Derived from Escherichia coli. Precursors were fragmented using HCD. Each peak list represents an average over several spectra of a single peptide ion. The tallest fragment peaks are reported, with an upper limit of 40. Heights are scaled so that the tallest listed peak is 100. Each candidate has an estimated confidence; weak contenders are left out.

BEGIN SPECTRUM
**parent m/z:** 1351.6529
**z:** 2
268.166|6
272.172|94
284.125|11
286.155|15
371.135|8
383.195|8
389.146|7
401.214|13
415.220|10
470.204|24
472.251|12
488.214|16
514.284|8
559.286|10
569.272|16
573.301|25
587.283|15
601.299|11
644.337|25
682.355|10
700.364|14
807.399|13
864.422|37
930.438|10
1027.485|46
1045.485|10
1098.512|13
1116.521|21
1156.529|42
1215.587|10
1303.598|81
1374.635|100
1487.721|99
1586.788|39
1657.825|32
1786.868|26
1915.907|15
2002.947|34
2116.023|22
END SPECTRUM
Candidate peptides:
* VWDSVLSEEAVLAFEYGYATAEPR (confidence 99%)
Elemental formula: C124H180N28O40 | Monoisotopic mass: 2701.2912 Da | Protein: 2-oxoglutarate dehydrogenase E1 component (sucA, P0AFG3) | Residues whose order the peaks leave open: V1-W2, D3-S4, P23-R24
Ion assignments:
272.17 → y2
401.21 → y3
472.25 → y4
573.30 → y5
644.34 → y6
807.40 → y7
864.42 → y8
1027.49 → y9
1156.53 → y10
1303.60 → y11
1374.64 → y12
1487.72 → y13
1586.79 → y14
1657.83 → y15
1786.87 → y16
1915.91 → y17
2002.95 → y18
2116.02 → y19
286.16 → b2
488.21 → b4
587.28 → b5
700.36 → b6
1045.49 → b9
1116.52 → b10
1215.59 → b11
470.20 → b4-H2O
569.27 → b5-H2O
682.36 → b6-H2O
1098.51 → b10-H2O
559.29 → a5
371.14 → int. WDS-H2O
389.15 → int. WDS
415.22 → int. DSVL